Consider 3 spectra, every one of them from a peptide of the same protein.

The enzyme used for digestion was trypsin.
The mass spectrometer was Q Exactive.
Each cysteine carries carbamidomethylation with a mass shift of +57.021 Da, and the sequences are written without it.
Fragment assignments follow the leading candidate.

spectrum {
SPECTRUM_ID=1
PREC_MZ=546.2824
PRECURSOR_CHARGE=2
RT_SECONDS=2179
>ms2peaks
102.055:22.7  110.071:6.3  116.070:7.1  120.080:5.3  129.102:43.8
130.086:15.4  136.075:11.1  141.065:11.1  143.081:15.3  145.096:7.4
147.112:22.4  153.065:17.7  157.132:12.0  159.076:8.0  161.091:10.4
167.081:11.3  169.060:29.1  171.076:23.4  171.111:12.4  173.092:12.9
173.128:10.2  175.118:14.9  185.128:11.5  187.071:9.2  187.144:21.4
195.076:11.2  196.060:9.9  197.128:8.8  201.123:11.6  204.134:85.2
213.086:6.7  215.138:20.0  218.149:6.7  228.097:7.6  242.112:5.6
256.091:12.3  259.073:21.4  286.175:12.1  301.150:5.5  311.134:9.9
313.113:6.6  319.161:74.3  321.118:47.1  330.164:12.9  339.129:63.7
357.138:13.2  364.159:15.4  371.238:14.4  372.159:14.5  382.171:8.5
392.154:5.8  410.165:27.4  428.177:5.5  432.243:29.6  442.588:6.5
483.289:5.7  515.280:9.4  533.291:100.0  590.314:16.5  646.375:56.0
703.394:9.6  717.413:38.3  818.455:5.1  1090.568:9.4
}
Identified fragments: 147.112: y1 +K | 204.134: y2 +G | 319.161: y3 +D | 432.243: y4 +L | 533.291: y5 +T | 646.375: y6 +I | 717.413: y7 +A | 818.455: y8 +T | 187.071: b2 +EG | 129.102: y1-H2O | 130.086: y1-NH3 | 301.150: y3-H2O | 515.280: y5-H2O | 169.060: b2-H2O | 256.091: b3-H2O | 357.138: b4-H2O | 428.177: b5-H2O | 102.055: a1 | 159.076: a2 | 145.096: int. TA-CO | 157.132: int. AI-CO | 173.092: int. TA | 185.128: int. AI | 187.144: int. IT-CO | 197.128: int. IT-H2O | 215.138: int. IT | 286.175: int. TAI | 330.164: int. TLD
Assignment: EGSTAITLDGK
Certainty: 0.99

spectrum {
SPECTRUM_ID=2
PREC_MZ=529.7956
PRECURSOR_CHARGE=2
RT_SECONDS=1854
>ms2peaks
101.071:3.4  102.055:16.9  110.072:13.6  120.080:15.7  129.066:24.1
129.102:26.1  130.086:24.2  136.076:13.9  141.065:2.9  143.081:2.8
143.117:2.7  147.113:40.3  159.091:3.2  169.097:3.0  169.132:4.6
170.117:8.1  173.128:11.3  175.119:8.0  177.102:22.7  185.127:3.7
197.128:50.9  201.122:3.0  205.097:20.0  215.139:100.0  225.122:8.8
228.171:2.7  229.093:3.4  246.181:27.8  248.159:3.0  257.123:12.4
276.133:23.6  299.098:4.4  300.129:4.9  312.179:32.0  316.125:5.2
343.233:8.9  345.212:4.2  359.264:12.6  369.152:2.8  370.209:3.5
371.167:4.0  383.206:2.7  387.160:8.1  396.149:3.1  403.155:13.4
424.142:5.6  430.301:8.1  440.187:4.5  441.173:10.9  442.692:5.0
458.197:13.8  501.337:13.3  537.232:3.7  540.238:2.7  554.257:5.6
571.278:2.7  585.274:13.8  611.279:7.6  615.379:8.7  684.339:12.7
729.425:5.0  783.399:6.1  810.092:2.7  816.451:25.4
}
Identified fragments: 147.113: y1 +K | 246.181: y2 +V | 359.264: y3 +I | 430.301: y4 +A | 501.337: y5 +A | 615.379: y6 +N | 729.425: y7 +N | 816.451: y8 +S | 129.102: y1-H2O | 130.086: y1-NH3 | 228.171: y2-H2O | 225.122: b2-H2O | 540.238: b5-H2O | 611.279: b6-H2O | 102.055: a1 | 215.139: a2 | 257.123: int. NAA | 300.129: int. NNA | 316.125: int. SNN | 370.209: int. NAAI | 371.167: int. NNAA | 387.160: int. SNNA
Assignment: EISNNAAIVK
Certainty: 0.99

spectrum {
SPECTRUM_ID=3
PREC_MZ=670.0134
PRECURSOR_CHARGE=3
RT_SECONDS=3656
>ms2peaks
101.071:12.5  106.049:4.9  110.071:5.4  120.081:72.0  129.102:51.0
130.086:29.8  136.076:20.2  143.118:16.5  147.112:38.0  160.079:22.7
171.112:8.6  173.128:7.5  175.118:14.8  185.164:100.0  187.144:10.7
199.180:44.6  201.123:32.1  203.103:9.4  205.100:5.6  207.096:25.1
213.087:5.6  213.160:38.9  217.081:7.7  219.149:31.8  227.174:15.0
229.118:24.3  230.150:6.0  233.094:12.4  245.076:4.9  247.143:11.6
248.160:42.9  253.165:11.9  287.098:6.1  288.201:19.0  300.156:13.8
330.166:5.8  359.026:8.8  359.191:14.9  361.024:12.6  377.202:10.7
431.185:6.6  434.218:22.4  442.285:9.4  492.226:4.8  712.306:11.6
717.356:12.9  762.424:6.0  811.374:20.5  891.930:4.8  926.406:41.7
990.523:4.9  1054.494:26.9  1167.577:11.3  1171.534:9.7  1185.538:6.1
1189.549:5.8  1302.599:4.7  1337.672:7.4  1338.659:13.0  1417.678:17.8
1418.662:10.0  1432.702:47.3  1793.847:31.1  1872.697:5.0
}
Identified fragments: 175.118: y1 +R | 434.218: y3 +QM | 712.306: y5 +YD | 811.374: y6 +V | 926.406: y7 +D | 1054.494: y8 +K | 1167.577: y9 +I | 1337.672: y11 +GL | 227.174: b2 +IL | 199.180: a2 | 287.098: int. NDG | 101.071: immonium Q | 136.076: immonium Y
Assignment: ILSQNDGLIKDVYDQMR
Certainty: 0.90

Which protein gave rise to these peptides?
Methyl-accepting chemotaxis protein (HMPREF9195_01046, A0AA87TF93, Treponema medium).

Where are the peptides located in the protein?
EGSTAITLDGK (258-268), EISNNAAIVK (405-414), ILSQNDGLIKDVYDQMR (472-488).

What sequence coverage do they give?
The covered part amounts to 38 of 710 residues (5%).